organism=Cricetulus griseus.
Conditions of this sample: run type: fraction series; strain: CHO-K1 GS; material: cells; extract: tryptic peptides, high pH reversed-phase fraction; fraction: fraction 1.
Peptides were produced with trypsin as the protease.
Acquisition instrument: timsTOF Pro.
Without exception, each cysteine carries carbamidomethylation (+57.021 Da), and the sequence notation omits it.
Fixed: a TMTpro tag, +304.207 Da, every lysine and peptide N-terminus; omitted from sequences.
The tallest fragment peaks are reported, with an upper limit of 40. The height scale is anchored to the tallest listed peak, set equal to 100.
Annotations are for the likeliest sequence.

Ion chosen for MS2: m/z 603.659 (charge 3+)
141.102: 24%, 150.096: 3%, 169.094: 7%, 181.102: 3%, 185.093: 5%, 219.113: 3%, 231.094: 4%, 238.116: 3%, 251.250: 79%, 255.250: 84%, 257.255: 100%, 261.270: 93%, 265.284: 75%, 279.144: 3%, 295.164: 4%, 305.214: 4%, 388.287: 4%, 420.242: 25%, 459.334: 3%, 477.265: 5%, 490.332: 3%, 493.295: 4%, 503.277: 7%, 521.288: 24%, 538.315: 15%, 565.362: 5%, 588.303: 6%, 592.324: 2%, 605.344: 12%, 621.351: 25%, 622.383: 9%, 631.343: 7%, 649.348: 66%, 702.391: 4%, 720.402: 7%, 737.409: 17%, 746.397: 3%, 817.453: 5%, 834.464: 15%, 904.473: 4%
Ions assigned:
  565.362 y2 +KN
  622.383 y3 +G
  737.409 y4 +D
  834.464 y5 +P
  420.242 b1 +D
  521.288 b2 +T
  649.348 b3 +Q
  746.397 b4 +P
  904.473 b6 +AS
  503.277 b2-18
  631.343 b3-18
  493.295 a2
  621.351 a3
  305.214 tag ion
Proposed sequence: DTQPASAPDGKN
P(correct): 99%
Molecular formula: C64[13C]14H127N17[15N]4O27; Calculated mass: 1807.9561 Da; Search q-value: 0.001; Neutral mass: 1807.955 Da; Peptide ends: one end was not made by the enzyme